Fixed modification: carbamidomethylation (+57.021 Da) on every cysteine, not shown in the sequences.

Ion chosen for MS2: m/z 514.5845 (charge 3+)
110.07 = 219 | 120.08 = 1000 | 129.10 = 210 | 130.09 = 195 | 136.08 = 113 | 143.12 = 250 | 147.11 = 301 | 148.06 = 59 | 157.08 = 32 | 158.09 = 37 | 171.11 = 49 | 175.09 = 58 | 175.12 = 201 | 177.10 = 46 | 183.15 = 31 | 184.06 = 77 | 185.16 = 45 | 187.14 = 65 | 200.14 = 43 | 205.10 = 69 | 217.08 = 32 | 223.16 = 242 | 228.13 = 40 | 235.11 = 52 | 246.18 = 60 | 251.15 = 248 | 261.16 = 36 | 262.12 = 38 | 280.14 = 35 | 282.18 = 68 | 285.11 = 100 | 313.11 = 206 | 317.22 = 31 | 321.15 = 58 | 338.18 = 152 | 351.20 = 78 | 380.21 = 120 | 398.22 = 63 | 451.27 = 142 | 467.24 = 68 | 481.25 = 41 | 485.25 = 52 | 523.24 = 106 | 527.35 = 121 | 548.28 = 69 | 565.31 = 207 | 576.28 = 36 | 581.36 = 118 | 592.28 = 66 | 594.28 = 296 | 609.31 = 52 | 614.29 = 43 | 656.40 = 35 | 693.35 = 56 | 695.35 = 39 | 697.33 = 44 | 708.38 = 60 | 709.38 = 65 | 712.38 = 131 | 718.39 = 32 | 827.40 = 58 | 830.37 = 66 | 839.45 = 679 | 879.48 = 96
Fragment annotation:
Imm-H: 110.07
Imm-F: 120.08
Imm-Y: 136.08
y1-NH3: 158.09
y1: 175.12
internal NI-CO: 200.14
internal SE: 217.08
a2: 223.16
internal NI: 228.13
internal FS: 235.11
b2: 251.15
internal FN: 262.12
y2-NH3: 321.15
y2: 338.18
b3-H2O: 380.21
b3: 398.22
y3: 451.27
b4-H2O: 467.24
b4: 485.25
y4-NH3: 548.28
y4: 565.31
b5: 614.29
y5-NH3: 695.35
b6-H2O: 697.33
y5: 712.38
y6: 827.40
b7: 830.37
Putative peptide: HIFSETDFNIYR, 99%
Mods: none
Molecular formula: C71H100N18O21
Matched intensity: 47%
Bonds covered: 10 of 11
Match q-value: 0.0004
Protein match: 2-oxoglutarate and iron-dependent oxygenase domain-containing protein 3 (LOC118274049, A0A2H1W8T1)
Measured neutral mass: 1540.732 Da

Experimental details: The study covers Spodoptera frugiperda and Trichoplusia ni. Recorded for this sample: strain: Sf21; material: cells; extract: tryptic peptides, high pH reversed-phase prefractionated; method: MaxQuant Andromeda peak list, HCD FTMS. Proteins were subjected to digestion with trypsin. Processing: isotope clusters collapsed and converted to charge 1; other peaks left as measured.